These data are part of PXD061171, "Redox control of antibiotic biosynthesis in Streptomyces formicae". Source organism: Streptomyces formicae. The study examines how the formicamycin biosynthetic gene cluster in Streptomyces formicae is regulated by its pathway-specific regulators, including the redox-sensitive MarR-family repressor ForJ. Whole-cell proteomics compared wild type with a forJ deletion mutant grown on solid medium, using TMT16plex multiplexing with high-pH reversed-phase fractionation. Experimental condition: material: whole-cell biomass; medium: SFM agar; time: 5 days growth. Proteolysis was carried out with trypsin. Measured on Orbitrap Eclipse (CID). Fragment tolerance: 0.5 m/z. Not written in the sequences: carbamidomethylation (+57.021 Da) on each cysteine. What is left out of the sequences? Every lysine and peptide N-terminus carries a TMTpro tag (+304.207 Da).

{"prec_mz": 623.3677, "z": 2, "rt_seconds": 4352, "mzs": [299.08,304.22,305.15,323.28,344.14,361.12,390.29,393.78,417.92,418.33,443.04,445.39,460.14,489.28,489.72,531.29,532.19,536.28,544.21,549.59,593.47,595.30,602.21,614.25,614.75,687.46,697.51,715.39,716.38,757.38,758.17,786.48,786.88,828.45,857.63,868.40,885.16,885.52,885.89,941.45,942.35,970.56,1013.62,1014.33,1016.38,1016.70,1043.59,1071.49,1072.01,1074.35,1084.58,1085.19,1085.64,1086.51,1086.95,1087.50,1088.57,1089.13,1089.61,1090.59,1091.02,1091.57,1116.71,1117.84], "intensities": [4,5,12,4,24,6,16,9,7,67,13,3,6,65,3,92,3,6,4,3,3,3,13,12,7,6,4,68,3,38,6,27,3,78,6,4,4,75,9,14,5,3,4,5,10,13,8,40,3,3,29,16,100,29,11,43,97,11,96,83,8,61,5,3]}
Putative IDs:
* LAPEAVWR [0.99]
PTMs: only the fixed ones
Molecular formula: C52[13C]7H93N13[15N]2O14
Share of listed intensity explained: 45%
Bond coverage: 6 of 7
Order not shown by the fragments: P3-E4
Matched peaks: y2 = 361.12; y3 = 460.14; y4 = 531.29; y6 = 757.38; y7 = 828.45; b1 = 418.33; b2 = 489.28; b4 = 715.39; b5 = 786.48; b6 = 885.52; b7 = 1071.49; y2-NH3 = 344.14; b4-H2O = 697.51; a1 = 390.29; a4 = 687.46; a6 = 857.63; a7 = 1043.59; parent-H2O²⁺ = 614.25; y4 isotope = 532.19; b4 isotope = 716.38